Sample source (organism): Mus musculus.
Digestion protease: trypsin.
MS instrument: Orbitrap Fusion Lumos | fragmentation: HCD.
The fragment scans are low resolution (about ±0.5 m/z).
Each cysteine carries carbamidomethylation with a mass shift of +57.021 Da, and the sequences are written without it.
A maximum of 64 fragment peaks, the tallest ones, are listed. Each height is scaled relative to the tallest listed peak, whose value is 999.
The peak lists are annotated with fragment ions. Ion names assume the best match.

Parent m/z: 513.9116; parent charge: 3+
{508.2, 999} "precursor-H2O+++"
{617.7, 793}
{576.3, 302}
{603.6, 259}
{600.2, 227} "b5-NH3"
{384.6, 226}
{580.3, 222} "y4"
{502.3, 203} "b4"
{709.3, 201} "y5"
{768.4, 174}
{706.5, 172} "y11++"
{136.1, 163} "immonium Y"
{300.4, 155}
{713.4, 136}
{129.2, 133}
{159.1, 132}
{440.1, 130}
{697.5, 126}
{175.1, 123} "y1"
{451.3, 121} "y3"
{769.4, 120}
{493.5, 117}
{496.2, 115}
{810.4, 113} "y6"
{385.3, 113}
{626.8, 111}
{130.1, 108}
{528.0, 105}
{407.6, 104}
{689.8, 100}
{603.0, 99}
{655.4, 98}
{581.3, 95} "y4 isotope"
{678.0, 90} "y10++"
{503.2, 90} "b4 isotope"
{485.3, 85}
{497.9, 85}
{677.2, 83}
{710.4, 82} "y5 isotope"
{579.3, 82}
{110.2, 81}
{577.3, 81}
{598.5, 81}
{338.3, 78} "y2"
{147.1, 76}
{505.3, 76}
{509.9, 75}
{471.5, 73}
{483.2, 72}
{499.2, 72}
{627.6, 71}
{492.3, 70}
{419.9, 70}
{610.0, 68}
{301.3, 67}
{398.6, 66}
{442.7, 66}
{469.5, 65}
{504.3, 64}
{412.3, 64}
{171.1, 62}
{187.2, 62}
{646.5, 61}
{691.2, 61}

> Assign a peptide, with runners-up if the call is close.
QGCRDLTEELYR, very strong

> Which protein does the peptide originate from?
E3 ubiquitin-protein ligase RNF213 (Rnf213, E9Q555), residues 3196 to 3207.

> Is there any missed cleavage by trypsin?
Yes, 1: after R4.